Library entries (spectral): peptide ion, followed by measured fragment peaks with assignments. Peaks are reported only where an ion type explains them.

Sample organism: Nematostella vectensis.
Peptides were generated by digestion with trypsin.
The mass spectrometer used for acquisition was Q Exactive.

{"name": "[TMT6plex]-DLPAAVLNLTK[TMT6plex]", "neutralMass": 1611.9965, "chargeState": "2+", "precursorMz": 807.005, "ms2": [
  {"productMz": 169.096, "relInt": 25, "assignment": "int PA"},
  {"productMz": 230.169, "relInt": 679, "assignment": "intact tag"},
  {"productMz": 240.133, "relInt": 74, "assignment": "int PAA"},
  {"productMz": 339.201, "relInt": 67, "assignment": "int PAAV"},
  {"productMz": 345.195, "relInt": 999, "assignment": "b1"},
  {"productMz": 376.274, "relInt": 353, "assignment": "y1"},
  {"productMz": 430.284, "relInt": 356, "assignment": "a2"},
  {"productMz": 452.284, "relInt": 44, "assignment": "int PAAVL"},
  {"productMz": 458.279, "relInt": 619, "assignment": "b2"},
  {"productMz": 477.321, "relInt": 282, "assignment": "y2"},
  {"productMz": 555.331, "relInt": 76, "assignment": "b3"},
  {"productMz": 566.328, "relInt": 30, "assignment": "int PAAVLN"},
  {"productMz": 590.404, "relInt": 155, "assignment": "y3"},
  {"productMz": 598.373, "relInt": 51, "assignment": "a4"},
  {"productMz": 626.368, "relInt": 178, "assignment": "b4"},
  {"productMz": 669.409, "relInt": 72, "assignment": "a5"},
  {"productMz": 687.419, "relInt": 25, "assignment": "y4-17"},
  {"productMz": 697.404, "relInt": 319, "assignment": "b5"},
  {"productMz": 704.446, "relInt": 270, "assignment": "y4"},
  {"productMz": 768.477, "relInt": 42, "assignment": "a6"},
  {"productMz": 796.472, "relInt": 293, "assignment": "b6"},
  {"productMz": 817.530, "relInt": 279, "assignment": "y5"},
  {"productMz": 909.556, "relInt": 145, "assignment": "b7"},
  {"productMz": 916.598, "relInt": 143, "assignment": "y6"},
  {"productMz": 987.635, "relInt": 121, "assignment": "y7"},
  {"productMz": 1023.599, "relInt": 138, "assignment": "b8"},
  {"productMz": 1058.672, "relInt": 68, "assignment": "y8"},
  {"productMz": 1136.681, "relInt": 82, "assignment": "b9"},
  {"productMz": 1137.711, "relInt": 25, "assignment": "y9-18"},
  {"productMz": 1155.724, "relInt": 560, "assignment": "y9"},
  {"productMz": 1237.725, "relInt": 37, "assignment": "b10"},
  {"productMz": 1268.807, "relInt": 109, "assignment": "y10"}
]}
Probability: 99%

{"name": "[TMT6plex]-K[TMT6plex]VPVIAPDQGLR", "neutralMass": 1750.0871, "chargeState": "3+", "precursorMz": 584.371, "ms2": [
  {"productMz": 101.071, "relInt": 56, "assignment": "imm. Q"},
  {"productMz": 112.087, "relInt": 60, "assignment": "imm. R-17"},
  {"productMz": 158.092, "relInt": 126, "assignment": "y1-17"},
  {"productMz": 169.133, "relInt": 130, "assignment": "int VP-28"},
  {"productMz": 175.119, "relInt": 460, "assignment": "y1"},
  {"productMz": 197.128, "relInt": 135, "assignment": "int VP"},
  {"productMz": 213.086, "relInt": 116, "assignment": "int PD"},
  {"productMz": 230.170, "relInt": 391, "assignment": "intact tag"},
  {"productMz": 271.176, "relInt": 42, "assignment": "y2-17"},
  {"productMz": 310.211, "relInt": 46, "assignment": "int PVI"},
  {"productMz": 341.145, "relInt": 77, "assignment": "int PDQ"},
  {"productMz": 345.223, "relInt": 47, "assignment": "y3"},
  {"productMz": 398.166, "relInt": 40, "assignment": "int PDQG"},
  {"productMz": 473.282, "relInt": 986, "assignment": "y4"},
  {"productMz": 559.432, "relInt": 492, "assignment": "a1"},
  {"productMz": 587.426, "relInt": 943, "assignment": "b1"},
  {"productMz": 588.309, "relInt": 65, "assignment": "y5"},
  {"productMz": 658.500, "relInt": 999, "assignment": "a2"},
  {"productMz": 668.334, "relInt": 65, "assignment": "y6-17"},
  {"productMz": 685.360, "relInt": 497, "assignment": "y6"},
  {"productMz": 686.494, "relInt": 940, "assignment": "b2"},
  {"productMz": 755.553, "relInt": 49, "assignment": "a3"},
  {"productMz": 756.398, "relInt": 281, "assignment": "y7"},
  {"productMz": 783.547, "relInt": 155, "assignment": "b3"},
  {"productMz": 854.621, "relInt": 755, "assignment": "a4"},
  {"productMz": 869.482, "relInt": 309, "assignment": "y8"},
  {"productMz": 882.615, "relInt": 963, "assignment": "b4"},
  {"productMz": 967.704, "relInt": 205, "assignment": "a5"},
  {"productMz": 968.549, "relInt": 86, "assignment": "y9"},
  {"productMz": 995.699, "relInt": 705, "assignment": "b5"},
  {"productMz": 1038.740, "relInt": 53, "assignment": "a6"},
  {"productMz": 1065.603, "relInt": 600, "assignment": "y10"},
  {"productMz": 1066.736, "relInt": 603, "assignment": "b6"},
  {"productMz": 1164.670, "relInt": 87, "assignment": "y11"},
  {"productMz": 1278.814, "relInt": 307, "assignment": "b8"},
  {"productMz": 1406.873, "relInt": 41, "assignment": "b9"},
  {"productMz": 1463.896, "relInt": 90, "assignment": "b10"}
]}
Probability: 99%